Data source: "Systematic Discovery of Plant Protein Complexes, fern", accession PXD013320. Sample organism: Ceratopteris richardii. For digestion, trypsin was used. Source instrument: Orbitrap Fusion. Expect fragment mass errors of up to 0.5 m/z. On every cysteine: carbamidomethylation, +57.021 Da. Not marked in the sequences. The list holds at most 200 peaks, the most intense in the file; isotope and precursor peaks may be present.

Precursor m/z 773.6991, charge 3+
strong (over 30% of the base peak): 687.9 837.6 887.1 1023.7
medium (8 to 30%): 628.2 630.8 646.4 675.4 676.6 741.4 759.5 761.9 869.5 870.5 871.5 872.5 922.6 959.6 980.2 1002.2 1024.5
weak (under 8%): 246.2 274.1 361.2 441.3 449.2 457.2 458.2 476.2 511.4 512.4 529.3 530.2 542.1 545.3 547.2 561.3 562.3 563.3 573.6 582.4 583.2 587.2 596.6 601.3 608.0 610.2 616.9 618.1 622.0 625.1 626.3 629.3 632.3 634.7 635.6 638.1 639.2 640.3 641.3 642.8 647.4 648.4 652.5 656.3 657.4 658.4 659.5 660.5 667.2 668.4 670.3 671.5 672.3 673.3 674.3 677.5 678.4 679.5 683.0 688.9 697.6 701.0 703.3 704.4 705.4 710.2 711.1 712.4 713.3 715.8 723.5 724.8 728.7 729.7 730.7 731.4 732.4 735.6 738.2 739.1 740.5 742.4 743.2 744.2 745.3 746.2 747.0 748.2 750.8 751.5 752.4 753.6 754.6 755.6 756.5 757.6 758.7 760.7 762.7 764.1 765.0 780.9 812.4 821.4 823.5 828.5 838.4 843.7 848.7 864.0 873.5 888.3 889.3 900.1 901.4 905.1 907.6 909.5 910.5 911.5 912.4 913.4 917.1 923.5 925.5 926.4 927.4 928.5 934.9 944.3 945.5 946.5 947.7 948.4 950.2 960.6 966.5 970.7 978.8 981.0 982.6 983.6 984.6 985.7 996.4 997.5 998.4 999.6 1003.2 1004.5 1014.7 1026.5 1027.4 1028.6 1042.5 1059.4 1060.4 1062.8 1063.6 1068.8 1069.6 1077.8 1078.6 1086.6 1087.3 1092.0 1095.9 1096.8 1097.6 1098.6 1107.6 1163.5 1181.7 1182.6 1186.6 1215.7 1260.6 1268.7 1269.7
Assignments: 740.5: y6; 1026.5: y9 +TNA; 1260.6: y11 +PH; 630.8: y11(2+); 687.9: y12(2+) +N; 837.6: y14(2+) +LW; 887.1: y15(2+) +V; 922.6: y16(2+) +A; 980.2: y17(2+) +D; 1023.7: y18(2+) +S; 274.1: b2 +SW; 547.2: b5 +SDA; 646.4: b6 +V; 759.5: b7 +L; 945.5: b8 +W; 1059.4: b9 +N; 628.2: b6-H2O; 741.4: b7-H2O; 742.4: b7-H2O iso1; 946.5: b8 iso1; 1027.4: y9 iso1; 1060.4: b9 iso1
ID: SWSDAVLWNPHTNAPGEFYK (secure, 99%)
Formula: C108H147N27O31
Calculated mass: 2318.0756 Da
Precursor error: -0.1 ppm
Cleavages seen: 10 of 19
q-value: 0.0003
Species: Ceratopteris richardii
Measured neutral mass: 2318.075 Da